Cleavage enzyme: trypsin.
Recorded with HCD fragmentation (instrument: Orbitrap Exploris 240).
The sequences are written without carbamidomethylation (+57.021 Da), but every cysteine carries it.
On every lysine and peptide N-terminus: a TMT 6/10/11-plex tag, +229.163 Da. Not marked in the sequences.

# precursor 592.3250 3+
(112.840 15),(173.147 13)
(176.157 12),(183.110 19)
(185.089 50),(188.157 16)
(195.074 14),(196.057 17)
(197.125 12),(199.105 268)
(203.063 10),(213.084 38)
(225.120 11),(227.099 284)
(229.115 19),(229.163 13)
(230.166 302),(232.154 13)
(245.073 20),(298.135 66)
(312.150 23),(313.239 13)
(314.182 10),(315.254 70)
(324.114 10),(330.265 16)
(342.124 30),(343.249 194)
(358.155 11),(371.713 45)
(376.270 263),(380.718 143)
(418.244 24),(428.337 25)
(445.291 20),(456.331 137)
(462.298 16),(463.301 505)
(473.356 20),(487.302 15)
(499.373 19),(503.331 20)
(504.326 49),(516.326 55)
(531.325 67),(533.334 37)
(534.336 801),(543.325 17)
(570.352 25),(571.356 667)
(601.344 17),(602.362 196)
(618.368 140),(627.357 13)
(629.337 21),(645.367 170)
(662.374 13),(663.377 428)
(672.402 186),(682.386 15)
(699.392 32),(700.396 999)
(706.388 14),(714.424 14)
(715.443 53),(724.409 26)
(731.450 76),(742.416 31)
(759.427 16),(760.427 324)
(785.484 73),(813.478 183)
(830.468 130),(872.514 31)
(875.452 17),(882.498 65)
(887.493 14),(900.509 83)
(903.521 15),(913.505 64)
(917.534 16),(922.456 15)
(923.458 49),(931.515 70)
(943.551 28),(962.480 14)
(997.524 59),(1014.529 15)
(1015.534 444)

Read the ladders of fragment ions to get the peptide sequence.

Precursor m/z 592.3250 at 3+ works out to 1773.953 Da neutral mass.

y series, read from the C-terminus, starting from water plus a proton (19.018):
y1 376.270: +357.252 = K(+229.16)
y2 463.301: +87.031 = S
y3 534.336: +71.035 = A
y4 663.377: +129.041 = E
y5 760.427: +97.050 = P
y6 875.452: +115.025 = D
y7 962.480: +87.028 = S
Last y ion to MH+: 812.48 = an unresolved gap

b series (read from the N-terminus; start 1.007, a proton):
b1 343.249: +342.242 = L/I with the terminal +229.16
b2 456.331: +113.082 = L/I
b3 571.356: +115.025 = D
b4 700.396: +129.040 = E
b5 813.478: +113.082 = L/I
b6 900.509: +87.031 = S
b7 1015.534: +115.025 = D

Record: peptide LLDELSDPEASK, matched; mass 1773.977 Da, calculated. The ladders do not distinguish L from I.

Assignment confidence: confident
Peak annotations: b4 at 700.40, y3 at 534.34, b3 at 571.36, y2 at 463.30, b7 at 1015.53, y4 at 663.38, y5 at 760.43, tag ion at 230.17, internal PE at 227.10, internal PE-CO at 199.11, y1 at 376.27, b1 at 343.25, a4 at 672.40, b5 at 813.48, y4-H2O at 645.37, y5(2+) at 380.72, b2 at 456.33, b6 at 900.51, a5 at 785.48, a1 at 315.25, internal PEA at 298.14, b6-H2O at 882.50, b7-H2O at 997.52, y3-H2O at 516.33, internal DP-CO at 185.09, y5-H2O(2+) at 371.71, internal DP at 213.08, a6 at 872.51, y5-H2O at 742.42, internal DPE at 342.12, a2 at 428.34, y2-H2O at 445.29, internal DE at 245.07, internal LD at 229.12, y6 at 875.45, b4-H2O at 682.39, y7 at 962.48, y2(2+) at 232.15, internal LDE at 358.16, internal DPE-H2O at 324.11, internal SD at 203.06